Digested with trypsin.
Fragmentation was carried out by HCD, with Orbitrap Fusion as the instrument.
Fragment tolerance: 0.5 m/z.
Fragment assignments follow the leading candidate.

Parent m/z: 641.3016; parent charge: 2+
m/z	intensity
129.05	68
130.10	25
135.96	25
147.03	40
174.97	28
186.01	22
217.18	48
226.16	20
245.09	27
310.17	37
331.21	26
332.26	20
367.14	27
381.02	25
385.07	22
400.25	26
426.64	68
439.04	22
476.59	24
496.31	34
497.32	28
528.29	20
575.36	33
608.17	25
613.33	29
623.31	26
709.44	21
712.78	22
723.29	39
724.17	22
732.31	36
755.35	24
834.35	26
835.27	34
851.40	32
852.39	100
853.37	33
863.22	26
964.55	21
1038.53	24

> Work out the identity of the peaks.
y1-H2O at 129.05, imm Y at 135.96, y1 at 147.03, a2 at 217.18, b2 at 245.09, y2 at 310.17, y7++ at 426.64, y4 at 496.31, y6 at 723.29, y6 M+1 at 724.17, y7-NH3 at 834.35, y7 at 851.40

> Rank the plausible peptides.
EDSVQNIGEYK
Confidence: almost certain, 99%

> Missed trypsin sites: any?
Zero.

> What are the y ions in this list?
y1, y2, y4, y6 and y7.